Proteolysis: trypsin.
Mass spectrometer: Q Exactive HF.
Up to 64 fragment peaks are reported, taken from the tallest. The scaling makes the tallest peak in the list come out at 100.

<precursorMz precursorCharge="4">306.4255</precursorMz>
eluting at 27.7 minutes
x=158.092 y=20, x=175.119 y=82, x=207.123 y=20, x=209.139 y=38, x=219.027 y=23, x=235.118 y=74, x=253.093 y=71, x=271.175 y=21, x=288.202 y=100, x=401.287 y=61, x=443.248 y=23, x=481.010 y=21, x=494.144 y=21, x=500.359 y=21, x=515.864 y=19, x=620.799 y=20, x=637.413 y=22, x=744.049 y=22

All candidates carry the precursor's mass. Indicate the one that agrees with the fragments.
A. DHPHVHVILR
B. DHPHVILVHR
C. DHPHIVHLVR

Candidate A, DHPHVHVILR. Matched b and y fragment ions: 6 for A, 3 for B and 2 for C.

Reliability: 0.99
Peak annotations: {"175.119": "y1 +R", "288.202": "y2 +L", "401.287": "y3 +I", "500.359": "y4 +V", "637.413": "y5 +H", "253.093": "b2 +DH", "158.092": "y1-NH3", "271.175": "y2-NH3", "207.123": "internal HP-CO", "235.118": "internal HP"}